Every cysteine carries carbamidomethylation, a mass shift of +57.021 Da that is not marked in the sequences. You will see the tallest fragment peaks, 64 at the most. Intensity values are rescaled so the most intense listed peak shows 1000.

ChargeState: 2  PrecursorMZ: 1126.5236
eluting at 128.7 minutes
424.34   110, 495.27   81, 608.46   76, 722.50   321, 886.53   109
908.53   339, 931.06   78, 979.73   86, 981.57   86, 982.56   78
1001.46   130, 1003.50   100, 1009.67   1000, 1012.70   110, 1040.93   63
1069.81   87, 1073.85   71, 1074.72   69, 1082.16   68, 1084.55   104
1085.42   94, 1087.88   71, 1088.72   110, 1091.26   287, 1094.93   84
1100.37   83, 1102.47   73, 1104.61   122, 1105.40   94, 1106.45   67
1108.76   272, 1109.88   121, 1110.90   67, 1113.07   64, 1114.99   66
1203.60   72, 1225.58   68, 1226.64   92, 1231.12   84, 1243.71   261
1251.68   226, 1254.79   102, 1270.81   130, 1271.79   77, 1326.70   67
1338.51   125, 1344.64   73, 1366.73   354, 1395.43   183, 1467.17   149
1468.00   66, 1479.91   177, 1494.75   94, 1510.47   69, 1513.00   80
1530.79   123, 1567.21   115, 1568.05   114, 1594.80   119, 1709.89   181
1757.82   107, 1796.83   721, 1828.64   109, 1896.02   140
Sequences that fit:
1) NNQVSDDLDEITWNLAGGYK | 99%
Modifications: none
Chemical formula: C97H146N26O36
Monoisotopic mass: 2251.0393 Da
Mass error: -3.0 ppm
Protein match: Siderophore compound ABC transporter binding protein (sirA, A0A0H3K629)
Observed mass: 2251.033 Da
Interpreted peaks: 424.34 -> y4+ | 495.27 -> y5+ | 608.46 -> y6+ | 722.50 -> y7+ | 908.53 -> y8+ | 1009.67 -> y9+ | 1251.68 -> y11+ | 1366.73 -> y12+ | 1479.91 -> y13+ | 1594.80 -> y14+ | 1709.89 -> y15+ | 1796.83 -> y16+ | 1896.02 -> y17+ | 1012.70 -> y18++ | 1069.81 -> y19++ | 886.53 -> b8+ | 1001.46 -> b9+ | 1243.71 -> b11+ | 1344.64 -> b12+ | 1530.79 -> b13+ | 1757.82 -> b15+ | 1104.61 -> y10-H2O+ | 1225.58 -> b11-H2O+ | 1226.64 -> b11-NH3+ | 1326.70 -> b12-H2O+ | 1102.47 -> a10+

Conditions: Sample organism: Staphylococcus aureus subsp. aureus str. Newman. The sample: strain: Newman; material: cells; medium: chemically defined medium without methionine; treatment: methionine addition after methionine deprivation; dose: 10 mM methionine; time: 60 min after methionine addition; method: Orbitrap Elite, label-free. The protease used was trypsin. Precursors were fragmented using CID. Fragment m/z values are accurate only to about 0.5.